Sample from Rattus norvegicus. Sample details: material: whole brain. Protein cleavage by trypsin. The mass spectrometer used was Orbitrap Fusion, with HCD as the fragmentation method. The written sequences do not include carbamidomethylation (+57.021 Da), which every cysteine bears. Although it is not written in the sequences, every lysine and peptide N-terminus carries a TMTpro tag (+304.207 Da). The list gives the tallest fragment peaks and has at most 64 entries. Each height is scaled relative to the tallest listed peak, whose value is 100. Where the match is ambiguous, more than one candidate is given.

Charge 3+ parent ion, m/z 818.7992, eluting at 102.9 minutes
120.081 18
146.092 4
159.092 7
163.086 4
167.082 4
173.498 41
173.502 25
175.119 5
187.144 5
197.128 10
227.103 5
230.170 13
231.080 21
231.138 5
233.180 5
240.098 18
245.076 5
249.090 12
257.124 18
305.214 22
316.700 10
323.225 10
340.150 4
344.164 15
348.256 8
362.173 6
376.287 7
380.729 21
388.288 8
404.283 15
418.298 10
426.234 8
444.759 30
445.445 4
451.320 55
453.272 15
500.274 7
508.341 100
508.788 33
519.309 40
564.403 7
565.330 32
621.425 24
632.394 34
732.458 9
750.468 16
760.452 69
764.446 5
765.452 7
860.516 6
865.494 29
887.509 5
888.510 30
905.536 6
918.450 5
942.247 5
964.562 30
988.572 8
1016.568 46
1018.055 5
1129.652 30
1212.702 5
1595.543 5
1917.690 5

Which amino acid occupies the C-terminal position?
K, lysine.

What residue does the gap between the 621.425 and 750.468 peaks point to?
The spacing of 129.043 matches glutamate (E), whose residue mass is 129.043.

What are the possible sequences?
{"VDLQQQIM(ox)TIVDELGK": "very high"}

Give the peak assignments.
{"int(M(ox)T-H2O)": 231.08, "int(DE)": 245.08, "int(M(ox)T)": 249.09, "int(QQ)": 257.12, "cleaved tag": 305.21, "int(IM(ox)T-H2O)": 344.16, "int(IM(ox)T)": 362.17, "a(1)": 376.29, "b(1)": 404.28, "y(1)": 451.32, "y(2)": 508.34, "b(2)": 519.31, "y(3)": 621.43, "b(3)": 632.39, "y(4)-H2O": 732.46, "y(4)": 750.47, "b(4)": 760.45, "a(5)": 860.52, "y(5)": 865.49, "b(5)": 888.51, "y(6)": 964.56, "a(6)": 988.57, "b(6)": 1016.57, "b(7)": 1129.65}

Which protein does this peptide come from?
Alpha-tubulin N-acetyltransferase 1 (Atat1, Q6MG11), residues 37 to 52 (other genes whose proteins hold it: 1).

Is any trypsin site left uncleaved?
No site was missed.